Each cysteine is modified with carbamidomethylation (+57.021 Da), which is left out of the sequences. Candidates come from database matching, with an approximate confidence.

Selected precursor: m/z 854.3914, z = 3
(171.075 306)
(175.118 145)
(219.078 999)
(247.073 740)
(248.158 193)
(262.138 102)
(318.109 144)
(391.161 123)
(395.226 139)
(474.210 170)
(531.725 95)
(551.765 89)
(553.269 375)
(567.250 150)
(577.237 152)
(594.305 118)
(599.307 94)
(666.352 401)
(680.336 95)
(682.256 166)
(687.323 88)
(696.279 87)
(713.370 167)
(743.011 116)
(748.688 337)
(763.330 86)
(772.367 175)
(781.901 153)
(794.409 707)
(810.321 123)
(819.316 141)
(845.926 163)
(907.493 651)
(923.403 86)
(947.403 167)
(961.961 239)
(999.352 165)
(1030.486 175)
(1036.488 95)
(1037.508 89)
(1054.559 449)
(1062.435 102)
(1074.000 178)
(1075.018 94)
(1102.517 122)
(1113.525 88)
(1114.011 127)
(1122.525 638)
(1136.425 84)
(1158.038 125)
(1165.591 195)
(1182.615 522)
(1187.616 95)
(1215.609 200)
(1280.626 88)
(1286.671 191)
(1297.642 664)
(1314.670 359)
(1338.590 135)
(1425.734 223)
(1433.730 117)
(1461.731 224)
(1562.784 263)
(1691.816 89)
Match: DMAPSHCAEHKDQFLQLSQYR (secure, 99%)
Monoisotopic mass: 2560.1587 Da | Explained intensity: 68% | Backbone bonds with an ion: 15 of 20 | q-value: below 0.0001 | From protein: GDH/6PGL endoplasmic bifunctional protein (H6PD, O95479) | Order not fixed by the main ion series: D1-M2, C7-E9, S18-Y20
Annotation: 175.118 (y1); 219.078 (a2); 247.073 (b2); 318.109 (b3); 391.161 (DQF internal); 553.269 (y4); 666.352 (y5); 682.256 (PSHCAE internal); 713.370 (y11(2+)); 748.688 (y18(3+)); 772.367 (y19(3+)); 781.901 (y12(2+)); 794.409 (y6); 819.316 (b14-NH3(2+)); 907.493 (y7); 961.961 (y15(2+)); 999.352 (b9); 1030.486 (y16(2+)); 1054.559 (y8); 1074.000 (y17(2+)); 1113.525 (y18-H2O(2+)); 1114.011 (y18-NH3(2+)); 1122.525 (y18(2+)); 1136.425 (b10); 1158.038 (y19(2+)); 1165.591 (y9-NH3); 1182.615 (y9); 1280.626 (y10-NH3); 1297.642 (y10); 1425.734 (y11); 1562.784 (y12)
Probable second peptide in the scan: VFEGNRPTNSIVFTK (2+, m/z 854.95): 248.158 (y2); 395.226 (y3); 1102.517 (b10); 1215.609 (b11); 1314.670 (b12); 1461.731 (b13)

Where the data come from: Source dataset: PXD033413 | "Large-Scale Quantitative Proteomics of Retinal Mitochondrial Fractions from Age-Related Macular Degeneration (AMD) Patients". Organism(s): Homo sapiens. Sample details: material: retinal pigment epithelium, organelle-enriched fraction; clinical group: early AMD (Minnesota Grading System stage 2). Enzyme: trypsin. Mass spectrometer used: Orbitrap Fusion Lumos.